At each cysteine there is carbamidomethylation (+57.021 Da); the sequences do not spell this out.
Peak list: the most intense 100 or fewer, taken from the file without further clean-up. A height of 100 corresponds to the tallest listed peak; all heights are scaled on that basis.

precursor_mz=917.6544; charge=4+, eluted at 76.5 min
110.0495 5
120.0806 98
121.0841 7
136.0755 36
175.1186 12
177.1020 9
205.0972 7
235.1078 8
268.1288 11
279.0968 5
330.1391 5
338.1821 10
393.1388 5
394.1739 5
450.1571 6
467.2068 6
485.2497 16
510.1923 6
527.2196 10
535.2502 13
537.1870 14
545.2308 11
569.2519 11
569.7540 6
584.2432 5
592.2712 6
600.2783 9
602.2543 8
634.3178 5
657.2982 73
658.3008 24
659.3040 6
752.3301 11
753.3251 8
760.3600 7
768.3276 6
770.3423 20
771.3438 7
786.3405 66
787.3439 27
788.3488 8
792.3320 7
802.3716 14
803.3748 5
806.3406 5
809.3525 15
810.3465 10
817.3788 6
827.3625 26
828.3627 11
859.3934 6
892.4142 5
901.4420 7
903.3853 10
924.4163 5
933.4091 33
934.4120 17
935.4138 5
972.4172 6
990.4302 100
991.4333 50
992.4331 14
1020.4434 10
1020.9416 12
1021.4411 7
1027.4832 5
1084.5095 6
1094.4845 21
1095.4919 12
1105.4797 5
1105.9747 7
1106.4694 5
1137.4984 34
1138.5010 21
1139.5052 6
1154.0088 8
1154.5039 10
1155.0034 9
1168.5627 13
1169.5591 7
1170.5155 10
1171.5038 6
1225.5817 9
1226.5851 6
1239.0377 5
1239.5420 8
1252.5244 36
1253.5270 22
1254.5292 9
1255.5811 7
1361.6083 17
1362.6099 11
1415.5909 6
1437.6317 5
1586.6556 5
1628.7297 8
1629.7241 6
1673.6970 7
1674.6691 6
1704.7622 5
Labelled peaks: y1 +R = 175.12, y2 +Y = 338.18, y3 +F = 485.25, y4 +D = 600.28, y5 +G = 657.30, y6 +E = 786.34, y7 +F = 933.41, y7^2+ = 467.21, y8 +G = 990.43, y9 +F = 1137.50, y9^2+ = 569.25, y10 +D = 1252.52, y11 +Y = 1415.59, y14 +GGG = 1586.66, y15 +S = 1673.70, y19^2+ = 1020.44, y21^2+ +P[+15.9949]G = 1105.48, y22^2+ +P = 1154.01, y24^2+ +P[+15.9949]G = 1239.04, b4 = 330.14, b6 +SQ = 545.23, b7 +G = 602.25, b9 +PA = 770.34, b10 +G = 827.36, b11 +P = 924.42, b13 +P[+15.9949]G = 1094.48, b16 +PP[+15.9949]G = 1361.61, b19 +PP[+15.9949]G = 1628.73, y6-H2O = 768.33, y8-H2O = 972.42, b6-H2O = 527.22, b7-H2O = 584.24, b9-H2O = 752.33, b10-H2O = 809.35, internal FG-CO = 177.10, internal FG = 205.10, internal GPP[+15.9949] = 268.13, internal YD = 279.10, internal GGYD = 393.14, internal PP[+15.9949]GPP[+15.9949]G = 535.25, F immonium = 120.08, Y immonium = 136.08, F immonium isotope = 121.08, y9^2+ isotope = 569.75, y5 isotope = 658.30, y5 2nd isotope = 659.30, b9 isotope = 771.34, y6 isotope = 787.34, y6 2nd isotope = 788.35, b10 isotope = 828.36, y7 isotope = 934.41, y7 2nd isotope = 935.41, y8 isotope = 991.43, y8 2nd isotope = 992.43, y19^2+ isotope = 1020.94, y19^2+ 2nd isotope = 1021.44, b13 isotope = 1095.49, y21^2+ isotope = 1105.97, y21^2+ 2nd isotope = 1106.47, y9 isotope = 1138.50, y9 2nd isotope = 1139.51, y22^2+ isotope = 1154.50, y22^2+ 2nd isotope = 1155.00, y24^2+ isotope = 1239.54, y10 isotope = 1253.53, y10 2nd isotope = 1254.53, b16 isotope = 1362.61, b19 isotope = 1629.72
What it could be:
1. GSQGSQGPAGPP[+15.9949]GPP[+15.9949]GPP[+15.9949]GPP[+15.9949]GVSGGGYDFGFEGDFYR, probability 0.65

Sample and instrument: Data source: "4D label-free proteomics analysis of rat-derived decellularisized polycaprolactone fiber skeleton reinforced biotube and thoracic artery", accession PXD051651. Organism: Rattus norvegicus. Cleaved with trypsin. MS/MS on Orbitrap Fusion, fragmentation by HCD.